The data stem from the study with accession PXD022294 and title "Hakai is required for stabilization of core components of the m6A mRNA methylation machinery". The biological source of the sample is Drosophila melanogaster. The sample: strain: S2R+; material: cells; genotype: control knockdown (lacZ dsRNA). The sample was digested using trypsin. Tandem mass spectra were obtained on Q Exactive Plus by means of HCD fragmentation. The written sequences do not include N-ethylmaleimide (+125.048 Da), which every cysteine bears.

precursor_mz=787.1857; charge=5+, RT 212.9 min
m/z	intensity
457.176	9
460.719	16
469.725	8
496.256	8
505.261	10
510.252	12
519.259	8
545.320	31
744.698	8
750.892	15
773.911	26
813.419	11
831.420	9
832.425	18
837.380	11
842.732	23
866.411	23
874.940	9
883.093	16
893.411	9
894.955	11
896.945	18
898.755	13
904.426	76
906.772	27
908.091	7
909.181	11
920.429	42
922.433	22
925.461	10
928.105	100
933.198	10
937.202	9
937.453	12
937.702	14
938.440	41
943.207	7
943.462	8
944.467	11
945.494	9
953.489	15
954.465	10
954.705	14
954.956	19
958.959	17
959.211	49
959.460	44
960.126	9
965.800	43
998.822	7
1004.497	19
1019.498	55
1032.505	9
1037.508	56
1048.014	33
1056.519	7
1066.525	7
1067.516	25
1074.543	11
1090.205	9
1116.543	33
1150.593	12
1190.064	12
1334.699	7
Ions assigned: 545.320 [y4], 773.911 [y12(2+)], 831.420 [y13(2+)], 874.940 [y14(2+)], 925.461 [y15(2+)], 1004.497 [y17(2+)], 1048.014 [y18(2+)], 1116.543 [y19(2+)], 744.698 [y19(3+)], 1190.064 [y20(2+)], 842.732 [y21(3+)], 866.411 [y22(3+)], 904.426 [y23(3+)], 928.105 [y24(3+)], 965.800 [y25(3+)], 998.822 [y26(3+)], 1032.505 [y27(3+)], 938.440 [b8], 469.725 [b8(2+)], 1037.508 [b9], 519.259 [b9(2+)], 1150.593 [b10], 920.429 [b8-H2O], 460.719 [b8-H2O(2+)], 1019.498 [b9-H2O], 510.252 [b9-H2O(2+)]
Putative peptide: VSICHTATVIANAFM[Oxidation]HSGTTSDQFLRDNLDWLAR - 90%
Monoisotopic mass: 3930.8781 Da
Mass error: +3.6 ppm
Bond coverage: 16 of 33
Protein's organism: Drosophila melanogaster
Order taken from the database: V1-A7, G18-T19, Q23-D30, W31-R34